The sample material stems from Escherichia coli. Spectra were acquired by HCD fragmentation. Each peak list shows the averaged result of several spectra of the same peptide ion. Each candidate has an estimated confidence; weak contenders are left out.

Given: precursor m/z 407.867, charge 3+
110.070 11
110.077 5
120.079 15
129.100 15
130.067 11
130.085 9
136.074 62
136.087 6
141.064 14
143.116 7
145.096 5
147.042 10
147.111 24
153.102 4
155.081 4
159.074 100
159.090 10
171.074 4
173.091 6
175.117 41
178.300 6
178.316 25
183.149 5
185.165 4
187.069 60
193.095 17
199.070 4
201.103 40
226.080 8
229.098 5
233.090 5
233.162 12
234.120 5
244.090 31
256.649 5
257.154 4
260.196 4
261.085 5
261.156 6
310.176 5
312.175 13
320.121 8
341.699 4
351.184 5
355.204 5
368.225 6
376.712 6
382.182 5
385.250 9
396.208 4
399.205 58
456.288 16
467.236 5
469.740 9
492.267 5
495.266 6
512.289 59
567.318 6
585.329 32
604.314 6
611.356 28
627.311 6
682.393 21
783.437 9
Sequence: DAGY(diox)TAVISHR [0.99]
Matched intensity: 57%; Organism: Escherichia coli; Order not shown by the fragments: D1-A2
Ion assignments: 110.070 imm H, 136.074 imm Y, 145.096 int TA-CO, 155.081 int TA-H2O, 159.074 a2, 173.091 int TA, 175.117 y1, 187.069 b2, 226.080 b3-H2O, 244.090 b3, 256.649 y4²⁺, 312.175 y2, 341.699 y6²⁺, 382.182 y3-NH3, 399.205 y3, 495.266 y4-NH3, 512.289 y4, 611.356 y5, 682.393 y6, 783.437 y7